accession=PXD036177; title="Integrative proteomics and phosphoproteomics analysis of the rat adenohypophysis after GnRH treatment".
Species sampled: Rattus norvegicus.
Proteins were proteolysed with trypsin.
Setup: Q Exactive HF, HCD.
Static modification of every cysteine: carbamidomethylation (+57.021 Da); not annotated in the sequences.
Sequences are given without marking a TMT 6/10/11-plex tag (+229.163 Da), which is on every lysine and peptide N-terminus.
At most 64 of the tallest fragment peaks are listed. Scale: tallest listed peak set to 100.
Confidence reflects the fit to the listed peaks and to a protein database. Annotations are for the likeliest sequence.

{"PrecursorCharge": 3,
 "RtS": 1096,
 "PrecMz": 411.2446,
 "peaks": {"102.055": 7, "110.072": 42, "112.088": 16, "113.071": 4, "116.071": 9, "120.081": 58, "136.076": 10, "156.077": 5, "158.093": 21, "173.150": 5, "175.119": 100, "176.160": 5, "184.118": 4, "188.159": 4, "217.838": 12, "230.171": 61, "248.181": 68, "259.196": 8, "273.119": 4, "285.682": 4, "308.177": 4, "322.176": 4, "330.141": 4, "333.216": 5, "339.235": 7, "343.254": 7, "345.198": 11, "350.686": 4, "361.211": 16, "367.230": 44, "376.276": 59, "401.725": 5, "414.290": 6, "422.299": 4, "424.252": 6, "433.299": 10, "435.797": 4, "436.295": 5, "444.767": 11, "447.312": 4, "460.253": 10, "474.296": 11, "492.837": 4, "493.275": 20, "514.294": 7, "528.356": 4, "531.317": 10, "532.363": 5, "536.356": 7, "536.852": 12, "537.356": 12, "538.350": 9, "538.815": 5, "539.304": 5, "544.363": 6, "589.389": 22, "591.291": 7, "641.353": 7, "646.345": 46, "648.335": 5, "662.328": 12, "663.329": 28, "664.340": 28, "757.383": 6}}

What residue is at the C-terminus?
Lysine, symbol K.

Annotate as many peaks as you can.
y1	376.276
y3	532.363
y4	589.389
b1	367.230
b1 2+	184.118
b2	514.294
b3 2+	322.176
b4 2+	350.686
b5	757.383
y6-H2O 2+	424.252
a1	339.235
imm. E	102.055
imm. H	110.072
imm. F	120.081
cleaved tag	230.171

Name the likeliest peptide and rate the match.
{"HFEGGVK": "99%"}

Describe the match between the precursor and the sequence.
Theoretical m/z = 411.2448, thus error = -0.6 ppm.